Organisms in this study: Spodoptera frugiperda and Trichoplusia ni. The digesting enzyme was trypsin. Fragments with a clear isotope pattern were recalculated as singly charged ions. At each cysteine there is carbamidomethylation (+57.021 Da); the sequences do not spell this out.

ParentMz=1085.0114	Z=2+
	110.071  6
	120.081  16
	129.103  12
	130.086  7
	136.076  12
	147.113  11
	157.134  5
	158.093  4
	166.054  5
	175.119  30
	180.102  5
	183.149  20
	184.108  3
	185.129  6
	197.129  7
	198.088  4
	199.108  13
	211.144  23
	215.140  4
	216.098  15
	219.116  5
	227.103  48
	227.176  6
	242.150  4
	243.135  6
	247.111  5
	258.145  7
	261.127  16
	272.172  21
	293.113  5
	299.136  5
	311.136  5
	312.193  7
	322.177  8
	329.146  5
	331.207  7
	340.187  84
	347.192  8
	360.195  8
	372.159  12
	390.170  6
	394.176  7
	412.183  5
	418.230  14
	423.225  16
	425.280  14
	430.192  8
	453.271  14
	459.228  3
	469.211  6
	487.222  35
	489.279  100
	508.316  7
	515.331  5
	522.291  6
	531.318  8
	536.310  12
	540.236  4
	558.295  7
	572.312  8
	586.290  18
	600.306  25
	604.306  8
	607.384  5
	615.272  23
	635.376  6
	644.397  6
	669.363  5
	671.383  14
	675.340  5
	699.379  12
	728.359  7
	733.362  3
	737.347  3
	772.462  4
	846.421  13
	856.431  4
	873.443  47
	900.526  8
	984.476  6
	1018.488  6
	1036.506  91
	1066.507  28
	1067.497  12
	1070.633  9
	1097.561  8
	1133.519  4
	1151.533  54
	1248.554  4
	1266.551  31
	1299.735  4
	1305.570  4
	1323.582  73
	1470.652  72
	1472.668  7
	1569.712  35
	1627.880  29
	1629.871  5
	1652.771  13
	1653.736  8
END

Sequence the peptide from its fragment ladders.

A precursor at m/z 1085.0114 with charge 2+ means a neutral mass of 2168.008 Da.

We read the y series from the C-terminus, starting from water plus a proton (19.018):
y1 175.119: +156.101 = R
y 331.207: +156.088 = possibly R, or G + V (order not shown)
y 489.279: +158.072 = possibly A + S, or G + T (order not shown)
y 604.306: +115.027 = D
y 675.340: +71.034 = A
y 873.443: +198.103 = possibly P + T (order not shown)
y 1036.506: +163.063 = Y
y 1151.533: +115.027 = D
y 1266.551: +115.018 = tentatively D
y 1323.582: +57.031 = G
y 1470.652: +147.070 = F
y 1569.712: +99.060 = V
From the end of the y ladder to the whole peptide (MH+): 599.30 = a gap, not read here

The b ions, taken from the N-terminus, build up from a proton (1.007):
b2 211.144: +210.137 = possibly L/I + P (order not shown)
b3 340.187: +129.043 = E
b4 453.271: +113.084 = L/I
b5 600.306: +147.035 = M(+15.99)
b6 699.379: +99.073 = V
b 1018.488: +319.109 = a gap, not read here
b 1133.519: +115.031 = D

Combined: [gap 210.137]ELM(ox)VFG[gap 115.018]DY[gap 198.103]AD[gap 158.072][gap 156.088]R. These steps give only the mass of each gap. L is written for L/I.

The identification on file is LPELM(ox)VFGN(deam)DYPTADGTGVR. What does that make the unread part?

LP accounts for the 210.137 gap (calc. 210.137).
N(deam) accounts for the 115.018 gap (calc. 115.027).
PT accounts for the 198.103 gap (calc. 198.100).
GT accounts for the 158.072 gap (calc. 158.069).
GV accounts for the 156.088 gap (calc. 156.090).
The whole peptide comes to 2168.010 Da, against 2168.008 measured.

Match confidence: firm
Fragment assignments: 175.119 = y1+, 331.207 = y3+, 489.279 = y5+, 604.306 = y6+, 675.340 = y7+, 873.443 = y9+, 1036.506 = y10+, 1151.533 = y11+, 1266.551 = y12+, 1323.582 = y13+, 1470.652 = y14+, 1569.712 = y15+, 211.144 = b2+, 340.187 = b3+, 453.271 = b4+, 600.306 = b5+, 699.379 = b6+, 1018.488 = b9+, 1133.519 = b10+, 158.093 = y1-NH3+, 586.290 = y6-H2O+, 1248.554 = y12-H2O+, 1305.570 = y13-H2O+, 322.177 = b3-H2O+, 536.310 = b5-CH4SO+, 635.376 = b6-CH4SO+, 183.149 = a2+, 312.193 = a3+, 572.312 = a5+, 671.383 = a6+, 198.088 = int GTG-H2O, 199.108 = int PT, 215.140 = int EL-CO, 216.098 = int GTG, 219.116 = int M(ox)V-CO, 227.103 = int PE, 243.135 = int EL, 247.111 = int M(ox)V, 258.145 = int TGV, 261.127 = int LM(ox), 360.195 = int LM(ox)V, 372.159 = int ELM(ox)-H2O, 390.170 = int ELM(ox), 487.222 = int PELM(ox), 733.362 = int PELM(ox)VF, 120.081 = immonium F, 136.076 = immonium Y